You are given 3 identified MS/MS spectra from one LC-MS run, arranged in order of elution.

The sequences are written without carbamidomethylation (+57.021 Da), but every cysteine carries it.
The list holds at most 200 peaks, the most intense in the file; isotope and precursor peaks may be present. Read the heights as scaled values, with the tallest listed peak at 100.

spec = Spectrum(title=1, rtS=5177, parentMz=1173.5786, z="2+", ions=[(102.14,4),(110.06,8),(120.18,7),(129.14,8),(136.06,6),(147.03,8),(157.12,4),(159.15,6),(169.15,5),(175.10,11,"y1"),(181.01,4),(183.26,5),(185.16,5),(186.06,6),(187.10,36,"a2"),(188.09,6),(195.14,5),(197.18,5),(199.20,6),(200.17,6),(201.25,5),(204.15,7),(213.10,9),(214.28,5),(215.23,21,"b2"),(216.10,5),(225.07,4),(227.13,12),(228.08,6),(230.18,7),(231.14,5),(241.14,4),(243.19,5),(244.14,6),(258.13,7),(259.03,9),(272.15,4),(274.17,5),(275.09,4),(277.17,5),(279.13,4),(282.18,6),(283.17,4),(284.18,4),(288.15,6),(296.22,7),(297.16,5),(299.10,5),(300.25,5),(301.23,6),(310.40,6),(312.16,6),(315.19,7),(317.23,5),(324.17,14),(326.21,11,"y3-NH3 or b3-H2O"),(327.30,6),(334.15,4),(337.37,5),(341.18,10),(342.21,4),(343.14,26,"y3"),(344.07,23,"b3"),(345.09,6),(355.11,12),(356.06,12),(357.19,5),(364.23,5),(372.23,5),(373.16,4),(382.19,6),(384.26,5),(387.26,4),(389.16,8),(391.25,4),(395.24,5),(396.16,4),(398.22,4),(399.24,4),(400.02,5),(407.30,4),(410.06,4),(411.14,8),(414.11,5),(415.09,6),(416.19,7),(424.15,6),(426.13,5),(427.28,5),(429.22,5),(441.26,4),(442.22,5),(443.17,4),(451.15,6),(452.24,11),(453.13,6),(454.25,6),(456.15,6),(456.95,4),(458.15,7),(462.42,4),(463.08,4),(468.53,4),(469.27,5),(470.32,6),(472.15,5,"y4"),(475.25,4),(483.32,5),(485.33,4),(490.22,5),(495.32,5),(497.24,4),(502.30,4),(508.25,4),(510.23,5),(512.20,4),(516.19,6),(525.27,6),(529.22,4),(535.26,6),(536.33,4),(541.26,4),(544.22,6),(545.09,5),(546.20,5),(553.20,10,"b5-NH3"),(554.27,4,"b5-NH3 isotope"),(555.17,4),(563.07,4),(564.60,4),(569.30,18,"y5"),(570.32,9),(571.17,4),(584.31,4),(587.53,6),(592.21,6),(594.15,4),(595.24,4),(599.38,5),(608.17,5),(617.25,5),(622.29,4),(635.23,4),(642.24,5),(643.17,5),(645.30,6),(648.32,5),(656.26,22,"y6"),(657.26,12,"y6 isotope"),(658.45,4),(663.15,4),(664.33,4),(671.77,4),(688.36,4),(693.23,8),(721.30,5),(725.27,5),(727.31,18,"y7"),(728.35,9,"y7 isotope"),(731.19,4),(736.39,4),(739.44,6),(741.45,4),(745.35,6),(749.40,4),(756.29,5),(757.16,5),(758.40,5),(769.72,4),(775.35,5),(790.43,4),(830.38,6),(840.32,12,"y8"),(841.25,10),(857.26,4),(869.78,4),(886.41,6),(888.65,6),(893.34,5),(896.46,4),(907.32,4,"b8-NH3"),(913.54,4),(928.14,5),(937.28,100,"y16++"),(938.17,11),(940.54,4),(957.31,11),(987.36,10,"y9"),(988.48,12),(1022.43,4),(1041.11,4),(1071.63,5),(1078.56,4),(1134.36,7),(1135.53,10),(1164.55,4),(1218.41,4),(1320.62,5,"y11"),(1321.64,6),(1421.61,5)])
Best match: TLEEPPEQTWFFLASPEPAR via the M+1 peak
Match confidence: 99%
Competing matches: n/a
Monoisotopic mass: 2344.1376 Da
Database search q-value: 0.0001

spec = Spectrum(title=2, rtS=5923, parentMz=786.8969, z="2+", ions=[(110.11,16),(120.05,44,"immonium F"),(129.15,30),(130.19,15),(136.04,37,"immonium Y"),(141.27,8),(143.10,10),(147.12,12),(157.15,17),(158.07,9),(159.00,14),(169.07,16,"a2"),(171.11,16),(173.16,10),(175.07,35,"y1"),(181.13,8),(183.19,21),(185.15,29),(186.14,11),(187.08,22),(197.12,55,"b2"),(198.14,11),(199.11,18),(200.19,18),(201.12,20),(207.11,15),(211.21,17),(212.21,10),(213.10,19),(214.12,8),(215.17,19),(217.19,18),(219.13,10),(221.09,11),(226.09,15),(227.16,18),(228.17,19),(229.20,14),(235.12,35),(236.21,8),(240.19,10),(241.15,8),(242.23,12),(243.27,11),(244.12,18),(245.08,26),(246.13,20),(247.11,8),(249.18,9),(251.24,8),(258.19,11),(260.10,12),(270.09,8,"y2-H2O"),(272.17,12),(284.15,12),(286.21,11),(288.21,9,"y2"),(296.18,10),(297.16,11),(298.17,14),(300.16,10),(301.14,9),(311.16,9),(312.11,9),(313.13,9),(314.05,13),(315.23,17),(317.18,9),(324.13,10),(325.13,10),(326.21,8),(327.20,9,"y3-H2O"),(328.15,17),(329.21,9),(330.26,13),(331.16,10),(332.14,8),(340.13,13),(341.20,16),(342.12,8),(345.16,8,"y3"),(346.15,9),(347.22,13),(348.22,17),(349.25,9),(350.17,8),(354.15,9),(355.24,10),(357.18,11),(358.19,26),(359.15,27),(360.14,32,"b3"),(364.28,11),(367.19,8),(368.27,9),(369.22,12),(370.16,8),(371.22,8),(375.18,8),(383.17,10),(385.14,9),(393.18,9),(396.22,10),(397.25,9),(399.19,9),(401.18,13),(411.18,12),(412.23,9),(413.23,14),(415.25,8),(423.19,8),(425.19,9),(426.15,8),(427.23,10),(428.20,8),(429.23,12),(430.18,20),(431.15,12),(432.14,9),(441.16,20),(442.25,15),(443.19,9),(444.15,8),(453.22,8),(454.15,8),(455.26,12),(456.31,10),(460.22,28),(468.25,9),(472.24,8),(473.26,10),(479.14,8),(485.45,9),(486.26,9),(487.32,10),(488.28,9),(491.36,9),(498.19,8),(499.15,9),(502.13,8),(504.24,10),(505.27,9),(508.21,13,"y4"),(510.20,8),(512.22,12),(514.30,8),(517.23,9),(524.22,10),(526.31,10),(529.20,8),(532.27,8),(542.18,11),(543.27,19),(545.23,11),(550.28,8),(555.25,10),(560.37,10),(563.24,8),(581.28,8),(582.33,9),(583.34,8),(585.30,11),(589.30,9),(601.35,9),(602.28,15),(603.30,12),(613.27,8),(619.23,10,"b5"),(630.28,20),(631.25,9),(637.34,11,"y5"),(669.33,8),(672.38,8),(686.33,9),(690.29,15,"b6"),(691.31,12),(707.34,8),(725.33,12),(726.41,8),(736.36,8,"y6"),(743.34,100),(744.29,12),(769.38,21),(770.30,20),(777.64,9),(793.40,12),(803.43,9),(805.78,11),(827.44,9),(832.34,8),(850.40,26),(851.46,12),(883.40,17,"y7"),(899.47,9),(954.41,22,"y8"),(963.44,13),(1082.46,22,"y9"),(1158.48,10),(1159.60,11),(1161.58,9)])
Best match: [Delta:H(2)C(2)]-LGYMQAFVEYGIR
Match confidence: 85%
Competing matches: n/a
Monoisotopic mass: 1571.7806 Da
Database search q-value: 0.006

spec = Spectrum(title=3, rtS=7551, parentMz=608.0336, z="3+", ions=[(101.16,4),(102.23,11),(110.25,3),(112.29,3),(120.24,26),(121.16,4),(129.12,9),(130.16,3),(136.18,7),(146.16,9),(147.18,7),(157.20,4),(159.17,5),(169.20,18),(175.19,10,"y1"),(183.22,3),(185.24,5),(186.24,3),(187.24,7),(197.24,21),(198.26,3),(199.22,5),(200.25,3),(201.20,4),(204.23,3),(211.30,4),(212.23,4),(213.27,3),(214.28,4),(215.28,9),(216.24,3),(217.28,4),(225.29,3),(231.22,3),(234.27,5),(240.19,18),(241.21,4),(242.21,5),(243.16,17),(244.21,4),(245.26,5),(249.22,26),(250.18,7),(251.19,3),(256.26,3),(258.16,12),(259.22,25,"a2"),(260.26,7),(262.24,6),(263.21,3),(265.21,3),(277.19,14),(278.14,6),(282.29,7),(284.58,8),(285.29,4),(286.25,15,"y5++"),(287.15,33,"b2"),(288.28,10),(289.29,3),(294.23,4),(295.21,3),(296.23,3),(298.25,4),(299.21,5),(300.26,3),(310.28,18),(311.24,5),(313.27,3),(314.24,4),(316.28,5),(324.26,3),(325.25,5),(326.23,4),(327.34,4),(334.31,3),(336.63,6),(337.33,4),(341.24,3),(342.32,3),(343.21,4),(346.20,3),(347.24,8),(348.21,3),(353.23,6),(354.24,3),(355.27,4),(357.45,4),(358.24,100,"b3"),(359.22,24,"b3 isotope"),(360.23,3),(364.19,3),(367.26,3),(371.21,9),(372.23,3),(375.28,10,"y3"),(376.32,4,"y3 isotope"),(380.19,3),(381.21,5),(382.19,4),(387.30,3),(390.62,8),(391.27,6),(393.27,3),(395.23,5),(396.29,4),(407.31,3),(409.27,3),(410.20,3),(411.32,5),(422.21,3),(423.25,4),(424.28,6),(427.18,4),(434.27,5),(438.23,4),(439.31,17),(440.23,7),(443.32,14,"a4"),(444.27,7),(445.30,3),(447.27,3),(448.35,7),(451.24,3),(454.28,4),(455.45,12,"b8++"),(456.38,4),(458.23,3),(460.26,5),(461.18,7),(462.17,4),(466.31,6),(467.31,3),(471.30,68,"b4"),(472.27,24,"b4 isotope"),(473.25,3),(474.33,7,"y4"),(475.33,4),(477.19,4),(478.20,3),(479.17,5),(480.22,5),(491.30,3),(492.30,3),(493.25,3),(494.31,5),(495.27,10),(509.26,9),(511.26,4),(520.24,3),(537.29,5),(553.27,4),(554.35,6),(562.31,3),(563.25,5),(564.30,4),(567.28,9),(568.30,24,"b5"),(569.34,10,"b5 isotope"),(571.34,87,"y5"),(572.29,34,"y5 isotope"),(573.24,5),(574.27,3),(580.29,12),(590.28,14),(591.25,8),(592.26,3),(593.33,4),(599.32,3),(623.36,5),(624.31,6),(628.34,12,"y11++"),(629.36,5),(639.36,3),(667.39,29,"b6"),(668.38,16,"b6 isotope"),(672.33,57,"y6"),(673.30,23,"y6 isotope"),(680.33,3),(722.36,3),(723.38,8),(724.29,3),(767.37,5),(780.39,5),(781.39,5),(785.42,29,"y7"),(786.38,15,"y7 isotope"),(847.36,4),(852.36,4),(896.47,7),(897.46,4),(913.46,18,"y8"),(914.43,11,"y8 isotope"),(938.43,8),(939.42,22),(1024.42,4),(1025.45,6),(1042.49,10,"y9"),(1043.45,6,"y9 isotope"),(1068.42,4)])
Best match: [Delta:H(2)C(2)]-IFALPVIEQLTPVLSR
Match confidence: 90%
Competing matches: n/a
Monoisotopic mass: 1821.0764 Da
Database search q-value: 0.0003

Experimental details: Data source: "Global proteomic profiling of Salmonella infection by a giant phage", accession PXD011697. In terms of species, the sample is from Salmonella phage SPN3US. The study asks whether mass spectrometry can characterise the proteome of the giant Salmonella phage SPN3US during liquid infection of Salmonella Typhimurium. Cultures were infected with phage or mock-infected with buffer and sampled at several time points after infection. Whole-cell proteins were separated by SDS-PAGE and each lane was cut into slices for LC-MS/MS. Sample details: material: cells; medium: M9CA medium with glucose. The digest was prepared with trypsin. Mass spectrometer: Orbitrap Fusion Lumos. Fragment tolerance: 0.5 m/z.